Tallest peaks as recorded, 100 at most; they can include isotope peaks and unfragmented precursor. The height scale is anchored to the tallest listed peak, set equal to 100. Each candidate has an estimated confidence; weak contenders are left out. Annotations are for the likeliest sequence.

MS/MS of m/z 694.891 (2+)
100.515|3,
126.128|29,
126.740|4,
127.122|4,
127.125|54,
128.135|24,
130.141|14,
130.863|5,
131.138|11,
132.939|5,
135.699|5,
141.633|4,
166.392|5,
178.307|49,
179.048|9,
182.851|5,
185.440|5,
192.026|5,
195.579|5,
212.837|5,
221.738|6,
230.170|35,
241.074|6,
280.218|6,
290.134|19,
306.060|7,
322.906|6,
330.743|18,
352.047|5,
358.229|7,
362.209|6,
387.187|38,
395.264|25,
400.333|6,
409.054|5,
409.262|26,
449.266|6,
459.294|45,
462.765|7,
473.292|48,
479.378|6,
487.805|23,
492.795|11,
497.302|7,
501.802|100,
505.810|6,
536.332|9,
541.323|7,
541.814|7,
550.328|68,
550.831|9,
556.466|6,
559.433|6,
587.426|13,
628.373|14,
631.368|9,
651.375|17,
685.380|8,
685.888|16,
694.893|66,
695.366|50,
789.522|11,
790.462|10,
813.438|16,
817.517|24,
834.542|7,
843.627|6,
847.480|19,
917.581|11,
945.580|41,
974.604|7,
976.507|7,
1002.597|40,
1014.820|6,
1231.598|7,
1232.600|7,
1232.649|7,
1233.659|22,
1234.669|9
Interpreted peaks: 290.13 y3 +PSS | 387.19 y4 +P | 587.43 b1 +[+229.1629]-K[+229.1629] | 817.52 b3 +TE | 945.58 b4 +Q | 473.29 b4^2+ | 1002.60 b5 +G | 501.80 b5^2+ | 550.33 b6^2+ +P | 492.80 b5-H2O^2+ | 541.32 b6-H2O^2+ | 541.81 b6-NH3^2+ | 559.43 a1 | 789.52 a3 | 917.58 a4 | 974.60 a5 | 685.89 prec-H2O^2+ | 694.89 prec^2+ | 230.17 intact tag | 126.13 reporter ion | 127.12 reporter ion | 127.13 reporter ion | 128.14 reporter ion | 130.14 reporter ion | 131.14 reporter ion | 550.83 b6^2+ 13C
Putative IDs:
- [+229.1629]-K[+229.1629]TEQGPPSS [0.95]
Modifications: a TMT 6/10/11-plex tag on the N-terminus and a TMT 6/10/11-plex tag on K1
Elemental formula: C54[13C]8H103N13[15N]2O20
Calculated mass: 1387.7713 Da
Backbone bonds with an ion: 5 of 8
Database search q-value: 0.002
From protein: Ornithine aminotransferase, mitochondrial (Oat, P29758)
Location: 32-40

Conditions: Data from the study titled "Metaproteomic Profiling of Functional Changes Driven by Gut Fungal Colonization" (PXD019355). The sample was prepared from Mus musculus. Gnotobiotic mice were colonized with a bacterial consortium, a fungal consortium, both, or kept germ-free to study how gut fungi change the host proteome. Jejunal tissue was analysed with TMT 6-plex labelling, with several samples mixed in each run. Sample details: material: jejunal tissue. The peptides result from digestion with trypsin. Instrument used: Orbitrap Fusion Lumos. Fragmentation used: HCD.